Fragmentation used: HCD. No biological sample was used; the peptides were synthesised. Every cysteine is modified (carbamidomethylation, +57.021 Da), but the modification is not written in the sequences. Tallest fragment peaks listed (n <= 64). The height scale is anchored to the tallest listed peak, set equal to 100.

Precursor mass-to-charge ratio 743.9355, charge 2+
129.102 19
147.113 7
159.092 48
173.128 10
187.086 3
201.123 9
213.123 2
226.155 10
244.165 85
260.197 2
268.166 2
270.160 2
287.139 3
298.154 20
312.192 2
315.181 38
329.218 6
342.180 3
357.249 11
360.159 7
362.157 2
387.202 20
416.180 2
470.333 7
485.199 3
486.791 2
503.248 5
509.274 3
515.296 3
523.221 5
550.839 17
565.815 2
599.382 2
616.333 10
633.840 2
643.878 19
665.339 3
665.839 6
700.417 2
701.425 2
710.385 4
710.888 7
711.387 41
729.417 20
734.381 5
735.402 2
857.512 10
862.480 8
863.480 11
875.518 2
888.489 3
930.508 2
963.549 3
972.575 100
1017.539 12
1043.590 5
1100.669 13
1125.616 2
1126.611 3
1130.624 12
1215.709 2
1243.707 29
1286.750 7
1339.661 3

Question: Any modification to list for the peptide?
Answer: No, none.

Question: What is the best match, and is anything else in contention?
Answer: SLWKPYLEILPK
Confidence: 99%

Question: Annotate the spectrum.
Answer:
972.575 → y8
244.165 → y2
159.092 → Imm-W
315.181 → internal-WK
1243.707 → b10
387.202 → b3
729.417 → internal-PYLEIL
643.878 → y10++
129.102 → y1-H2O
550.839 → y9++
1100.669 → y9
1017.539 → b8
1130.624 → b9
357.249 → y3
857.512 → y7-H2O
173.128 → a2
226.155 → y2-H2O
616.333 → internal-PYLEI
201.123 → b2
470.333 → y4
147.113 → y1
1286.750 → y10
503.248 → internal-PYLE
515.296 → b4
509.274 → b8++
888.489 → b7
875.518 → y7
565.815 → b9++
1215.709 → a10
486.791 → y8++
700.417 → y11++

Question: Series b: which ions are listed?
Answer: b2, b3, b4, b7, b8, b9 and b10.

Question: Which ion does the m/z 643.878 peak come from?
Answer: The peak at m/z 643.878 comes from y10++, that is, the last 10 residues (WKPYLEILPK), charge 2+.

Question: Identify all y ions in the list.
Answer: y1, y2, y3, y4, y7, y8, y9, y10 and y11.

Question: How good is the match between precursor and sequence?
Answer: We calculate m/z 743.9370, so the error is -2.1 ppm.